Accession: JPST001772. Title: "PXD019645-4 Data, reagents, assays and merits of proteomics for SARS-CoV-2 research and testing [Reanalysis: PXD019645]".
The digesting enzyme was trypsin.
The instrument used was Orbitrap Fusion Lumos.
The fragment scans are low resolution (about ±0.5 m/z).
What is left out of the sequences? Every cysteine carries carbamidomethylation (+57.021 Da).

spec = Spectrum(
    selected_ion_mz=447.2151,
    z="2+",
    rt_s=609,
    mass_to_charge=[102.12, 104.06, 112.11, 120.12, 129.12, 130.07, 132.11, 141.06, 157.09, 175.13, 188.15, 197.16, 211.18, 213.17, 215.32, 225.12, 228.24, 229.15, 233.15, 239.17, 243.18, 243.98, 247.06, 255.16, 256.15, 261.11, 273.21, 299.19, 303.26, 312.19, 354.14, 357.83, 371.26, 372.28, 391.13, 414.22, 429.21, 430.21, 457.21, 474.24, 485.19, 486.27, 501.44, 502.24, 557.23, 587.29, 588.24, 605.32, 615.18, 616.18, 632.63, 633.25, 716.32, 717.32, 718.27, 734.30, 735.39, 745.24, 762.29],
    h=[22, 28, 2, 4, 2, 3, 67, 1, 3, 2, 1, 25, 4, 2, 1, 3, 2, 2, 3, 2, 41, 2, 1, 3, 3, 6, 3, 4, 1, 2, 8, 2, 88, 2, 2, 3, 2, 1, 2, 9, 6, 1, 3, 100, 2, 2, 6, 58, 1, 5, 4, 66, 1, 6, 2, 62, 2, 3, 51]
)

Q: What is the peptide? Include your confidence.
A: RVDMMEL (prob. 99%)

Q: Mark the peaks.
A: 502.24 b4, 371.26 b3, 132.11 y1, 633.25 b5, 762.29 b6, 104.06 M immonium, 474.24 a4, 354.14 b3-NH3, 485.19 b4-NH3, 261.11 y2, 616.18 b5-NH3, 745.24 b6-NH3, 256.15 b2, 129.12 a1, 372.28 b3 iso1, 486.27 b4-NH3 iso1

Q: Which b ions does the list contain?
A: b2, b3, b4, b5 and b6.

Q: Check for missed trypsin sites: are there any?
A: Missed cleavage count: 1; located after R1.